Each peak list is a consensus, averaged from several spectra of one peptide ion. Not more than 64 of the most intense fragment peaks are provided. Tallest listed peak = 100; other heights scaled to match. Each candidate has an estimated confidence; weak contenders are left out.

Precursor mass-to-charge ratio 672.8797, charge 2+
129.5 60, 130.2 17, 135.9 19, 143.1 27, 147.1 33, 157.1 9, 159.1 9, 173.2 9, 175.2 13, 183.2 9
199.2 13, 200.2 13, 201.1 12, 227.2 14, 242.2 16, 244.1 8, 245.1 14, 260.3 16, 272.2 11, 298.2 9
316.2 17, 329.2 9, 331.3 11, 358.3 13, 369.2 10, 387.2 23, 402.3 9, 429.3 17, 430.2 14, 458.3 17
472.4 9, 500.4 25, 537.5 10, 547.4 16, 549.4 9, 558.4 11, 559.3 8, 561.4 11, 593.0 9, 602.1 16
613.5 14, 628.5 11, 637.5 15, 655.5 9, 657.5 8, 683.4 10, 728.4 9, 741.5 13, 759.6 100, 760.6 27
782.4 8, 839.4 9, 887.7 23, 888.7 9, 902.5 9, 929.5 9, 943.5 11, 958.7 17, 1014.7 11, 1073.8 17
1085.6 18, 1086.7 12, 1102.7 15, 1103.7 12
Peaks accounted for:
143.1: b(2)
147.1: y(1)
242.2: y(2)-H2O
244.1: a(3)
260.3: y(2)
272.2: b(3)
331.3: y(3)
369.2: b(4)-H2O
387.2: b(4)
402.3: y(4)
458.3: b(5)
537.5: y(10) 2+
549.4: y(5)
602.1: y(11) 2+
637.5: y(12) 2+
683.4: b(7)
759.6: y(7)
760.6: y(7) isotope
887.7: y(8)
888.7: y(8) isotope
943.5: b(9)
958.7: y(9)
1014.7: b(10)
1073.8: y(10)
1085.6: b(11)
1086.7: b(11) isotope
First choice: AAEDAKPLFAALK (prob. 99%)
Modifications: none
Elemental formula: C62H101N15O18
Matched intensity: 49%
Protein match: Endo-1,3;1,4-beta-D-glucanase (Q9ZT66)

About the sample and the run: Sample species: Zea mays. Peptides were fragmented with HCD. Expect fragment mass errors of up to 0.5 m/z.